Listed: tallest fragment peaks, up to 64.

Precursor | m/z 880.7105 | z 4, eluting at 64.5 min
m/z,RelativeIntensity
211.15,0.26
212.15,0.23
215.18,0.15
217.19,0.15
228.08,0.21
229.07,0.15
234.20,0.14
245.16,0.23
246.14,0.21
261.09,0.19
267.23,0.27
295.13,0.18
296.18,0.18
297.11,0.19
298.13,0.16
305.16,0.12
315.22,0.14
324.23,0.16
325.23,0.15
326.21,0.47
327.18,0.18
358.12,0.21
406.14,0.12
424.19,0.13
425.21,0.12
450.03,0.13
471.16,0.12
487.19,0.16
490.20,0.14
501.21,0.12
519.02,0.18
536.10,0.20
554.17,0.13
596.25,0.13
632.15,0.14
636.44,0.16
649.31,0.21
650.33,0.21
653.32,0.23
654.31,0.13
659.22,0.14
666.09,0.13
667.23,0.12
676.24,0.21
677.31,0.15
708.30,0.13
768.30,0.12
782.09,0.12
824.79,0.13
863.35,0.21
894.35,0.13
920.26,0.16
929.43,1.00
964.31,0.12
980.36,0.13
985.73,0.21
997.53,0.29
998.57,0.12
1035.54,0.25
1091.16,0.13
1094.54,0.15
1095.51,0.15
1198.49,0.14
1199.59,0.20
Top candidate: ITVSNGVLNVPNNPIIPFIEGDGTGPDIWNAASK
Match confidence: 0.90
Alternative assignments: none found
Modified residues: none
Calculated monoisotopic mass: 3518.8045 Da
Share of listed intensity explained: 26%
Bond coverage: 7 of 33
Stretches of unproven order: I1-T2, V3-V10, N12-I28, N30-A31, S33-K34
Peak identities: {"215.18": "b2", "234.20": "y2", "296.18": "b3-H2O", "305.16": "y3", "490.20": "y5", "653.32": "b7-H2O", "654.31": "b7-H2O M+1", "676.24": "y6", "929.43": "y18-H2O++ or y18-NH3++", "997.53": "b10", "998.57": "b10 M+1", "1094.54": "b11", "1199.59": "y12-NH3"}

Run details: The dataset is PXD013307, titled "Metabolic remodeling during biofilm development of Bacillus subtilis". Sample source (organism): Bacillus subtilis subsp. subtilis NCIB 3610 = ATCC 6051 = DSM 10. Protease used: trypsin. Ions fragmented via HCD. Fragment m/z values are accurate only to about 0.5.